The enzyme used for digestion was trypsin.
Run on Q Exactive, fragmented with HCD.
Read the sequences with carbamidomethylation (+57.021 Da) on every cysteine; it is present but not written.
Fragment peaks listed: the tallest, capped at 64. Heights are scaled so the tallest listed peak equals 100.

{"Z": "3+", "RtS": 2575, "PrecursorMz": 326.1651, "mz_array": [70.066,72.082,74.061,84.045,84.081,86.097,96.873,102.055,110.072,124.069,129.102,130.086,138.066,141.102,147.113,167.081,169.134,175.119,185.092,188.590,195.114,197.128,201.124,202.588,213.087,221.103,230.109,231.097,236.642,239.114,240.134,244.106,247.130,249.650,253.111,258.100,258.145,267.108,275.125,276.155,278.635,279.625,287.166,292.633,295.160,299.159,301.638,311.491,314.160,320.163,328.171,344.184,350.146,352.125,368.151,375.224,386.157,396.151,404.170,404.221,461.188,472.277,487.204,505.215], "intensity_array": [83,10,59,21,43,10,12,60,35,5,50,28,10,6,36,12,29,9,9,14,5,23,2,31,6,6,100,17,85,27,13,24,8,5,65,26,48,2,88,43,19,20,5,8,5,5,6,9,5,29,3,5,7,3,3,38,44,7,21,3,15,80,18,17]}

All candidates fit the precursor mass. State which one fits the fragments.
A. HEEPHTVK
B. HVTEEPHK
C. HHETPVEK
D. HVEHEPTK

Candidate C: HHETPVEK.

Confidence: fairly high
Annotated peaks: [(147.113, "y1"), (74.061, "y1++"), (276.155, "y2"), (375.224, "y3"), (472.277, "y4"), (236.642, "y4++"), (287.166, "y5++"), (275.125, "b2"), (138.066, "b2++"), (404.170, "b3"), (202.588, "b3++"), (505.215, "b4"), (253.111, "b4++"), (301.638, "b5++"), (129.102, "y1-H2O"), (130.086, "y1-NH3"), (258.145, "y2-H2O"), (386.157, "b3-H2O"), (487.204, "b4-H2O"), (244.106, "b4-H2O++"), (292.633, "b5-H2O++"), (247.130, "a2"), (320.163, "p-H2O+++"), (169.134, "PV-CO internal"), (197.128, "PV internal"), (213.087, "ET-H2O internal"), (231.097, "ET internal"), (239.114, "HE-CO internal"), (267.108, "HE internal"), (70.066, "P immonium"), (72.082, "V immonium"), (84.045, "E-H2O immonium"), (84.081, "K-NH3 immonium"), (102.055, "E immonium"), (110.072, "H immonium")]